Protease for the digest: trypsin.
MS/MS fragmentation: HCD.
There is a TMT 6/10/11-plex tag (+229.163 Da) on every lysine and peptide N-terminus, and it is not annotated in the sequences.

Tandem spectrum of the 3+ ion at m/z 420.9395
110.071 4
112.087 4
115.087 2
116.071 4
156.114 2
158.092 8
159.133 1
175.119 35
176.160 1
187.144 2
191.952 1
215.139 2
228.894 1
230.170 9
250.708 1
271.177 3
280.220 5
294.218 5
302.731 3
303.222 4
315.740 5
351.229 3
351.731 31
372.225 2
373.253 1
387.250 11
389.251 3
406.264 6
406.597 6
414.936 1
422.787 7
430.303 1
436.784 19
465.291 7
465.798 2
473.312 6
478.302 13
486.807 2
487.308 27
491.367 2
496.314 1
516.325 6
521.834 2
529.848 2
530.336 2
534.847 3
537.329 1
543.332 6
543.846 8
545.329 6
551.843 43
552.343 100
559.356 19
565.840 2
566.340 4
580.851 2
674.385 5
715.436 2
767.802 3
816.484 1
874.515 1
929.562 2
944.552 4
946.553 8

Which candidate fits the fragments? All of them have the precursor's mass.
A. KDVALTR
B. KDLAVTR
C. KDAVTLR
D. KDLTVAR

KDAVTLR, option C. The number of matched b and y ions is 8 for A, 6 for B, 10 for C and 6 for D.

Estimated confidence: confident, 99%
Fragment ions: y1 175.119 | y3 389.251 | y5 559.356 | y6 674.385 | b1++ 294.218 | b2++ 351.731 | b3++ 387.250 | b4++ 436.784 | b5++ 487.308 | b6++ 543.846 | y1-NH3 158.092 | y2-NH3 271.177 | y3-NH3 372.225 | b5-H2O++ 478.302 | b6-H2O++ 534.847 | parent-H2O+++ 414.936 | immonium R-NH3 112.087 | whole tag 230.170